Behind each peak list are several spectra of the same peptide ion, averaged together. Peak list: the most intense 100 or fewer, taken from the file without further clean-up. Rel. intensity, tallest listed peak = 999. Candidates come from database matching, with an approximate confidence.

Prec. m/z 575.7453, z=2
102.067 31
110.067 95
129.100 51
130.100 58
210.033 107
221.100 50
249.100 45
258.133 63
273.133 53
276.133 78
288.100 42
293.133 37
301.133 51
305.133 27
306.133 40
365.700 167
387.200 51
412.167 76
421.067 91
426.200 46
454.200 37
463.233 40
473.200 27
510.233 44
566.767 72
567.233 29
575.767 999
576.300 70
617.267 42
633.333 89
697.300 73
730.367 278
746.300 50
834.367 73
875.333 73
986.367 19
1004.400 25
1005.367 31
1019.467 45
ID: MGQHYEEEK (99%)
Calculated monoisotopic mass: 1149.4761 Da | Cleavages seen: 7 of 8 | Organism: Rattus norvegicus | Order taken from the database: G2-Q3
Assignments: y5 at 697.300 | y6 at 834.367 | y8 at 1019.467 | y8^2 at 510.233 | b4 at 454.200 | b5 at 617.267 | b6 at 746.300 | b7 at 875.333 | b8 at 1004.400 | y3-18 at 387.200 | y7-17^2 at 473.200 | b8-18 at 986.367 | a4 at 426.200 | prec-18^2 at 566.767 | prec-17^2 at 567.233

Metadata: Organism: Rattus norvegicus. Fragmentation mode: CID.